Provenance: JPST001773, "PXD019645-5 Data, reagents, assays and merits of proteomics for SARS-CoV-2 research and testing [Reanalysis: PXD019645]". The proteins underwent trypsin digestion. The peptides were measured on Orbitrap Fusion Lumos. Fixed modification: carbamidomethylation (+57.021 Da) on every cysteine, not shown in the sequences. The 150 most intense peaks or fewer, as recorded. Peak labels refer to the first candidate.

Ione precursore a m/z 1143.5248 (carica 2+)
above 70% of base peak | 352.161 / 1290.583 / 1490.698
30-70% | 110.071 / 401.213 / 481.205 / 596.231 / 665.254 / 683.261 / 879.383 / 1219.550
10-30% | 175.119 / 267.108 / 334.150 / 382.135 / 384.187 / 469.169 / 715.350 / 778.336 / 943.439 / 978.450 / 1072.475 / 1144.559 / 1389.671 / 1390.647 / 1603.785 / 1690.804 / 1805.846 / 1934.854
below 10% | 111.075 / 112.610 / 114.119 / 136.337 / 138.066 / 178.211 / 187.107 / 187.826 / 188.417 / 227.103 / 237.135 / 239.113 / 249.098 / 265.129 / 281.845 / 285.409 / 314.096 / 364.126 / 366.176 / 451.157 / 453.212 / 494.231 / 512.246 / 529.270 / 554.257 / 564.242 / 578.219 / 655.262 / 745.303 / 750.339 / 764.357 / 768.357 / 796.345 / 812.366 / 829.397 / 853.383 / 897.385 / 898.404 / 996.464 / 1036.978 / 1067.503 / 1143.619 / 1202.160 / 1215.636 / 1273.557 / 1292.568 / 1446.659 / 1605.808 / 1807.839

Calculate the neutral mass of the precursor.
2285.035 Da, the result of (m/z minus 1.00728) times 2.

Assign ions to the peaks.
110.071 → H immonium
111.075 → H immonium 13C
175.119 → y1
187.107 → a2
227.103 → PE internal
237.135 → VH internal
239.113 → HE-CO internal
249.098 → HE-H2O internal
267.108 → HE internal
334.150 → b3-H2O
352.161 → b3
364.126 → HED-H2O internal
366.176 → VHE internal
382.135 → HED internal
384.187 → y3-NH3
401.213 → y3
453.212 → a4
469.169 → HEDS internal
481.205 → b4
512.246 → y4-NH3
529.270 → y4
578.219 → b5-H2O
596.231 → b5
655.262 → a6
665.254 → b6-H2O
683.261 → b6
715.350 → y5
778.336 → b7-H2O
796.345 → b7
812.366 → y6-NH3
829.397 → y6
879.383 → b15++
897.385 → b8
943.439 → y7
978.450 → b9-H2O
996.464 → b9
1067.503 → b10
1072.475 → y8
1219.550 → y9
1273.557 → y10-NH3
1290.583 → y10
1389.671 → y11
1490.698 → y12
1603.785 → y13
1690.804 → y14
1805.846 → y15
1934.854 → y16

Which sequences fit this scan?
DVHEDSITVAFENNWQPER
Conf.: 0.99

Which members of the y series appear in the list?
y1, y3, y4, y5, y6, y7, y8, y9, y10, y11, y12, y13, y14, y15 and y16.